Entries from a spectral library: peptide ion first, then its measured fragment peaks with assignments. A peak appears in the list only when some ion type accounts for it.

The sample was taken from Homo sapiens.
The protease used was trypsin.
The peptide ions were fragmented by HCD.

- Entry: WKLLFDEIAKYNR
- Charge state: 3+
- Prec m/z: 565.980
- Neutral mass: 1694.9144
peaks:
pk 1155.591 273 (y9)
pk 1008.517 234 (y8)
pk 932.489 92 (b7)
pk 893.492 141 (y7)
pk 764.443 199 (y6)
pk 755.426 287 (y12++)
pk 691.379 1000 (y11++)
pk 651.360 614 (y5)
pk 634.838 513 (y10++)
pk 580.323 338 (y4)
pk 578.297 459 (y9++)
pk 560.641 103 (prec-NH3+++ isotope)
pk 560.304 83 (prec-NH3+++)
pk 504.760 128 (y8++)
pk 452.227 312 (y3)
pk 447.245 188 (y7++)
pk 428.266 104 (b3)
pk 392.149 80 (internal FDE)
pk 326.185 77 (y5++)
pk 315.183 160 (b2)
pk 298.156 621 (b2-NH3)
pk 243.134 102 (internal EI)
pk 227.177 181 (internal LL)
pk 215.140 113 (internal EI-CO)
pk 199.182 221 (internal LL-CO)
pk 175.120 125 (y1)
pk 159.092 545 (W immonium)
pk 120.081 405 (F immonium)
$$$$
P(correct): 99%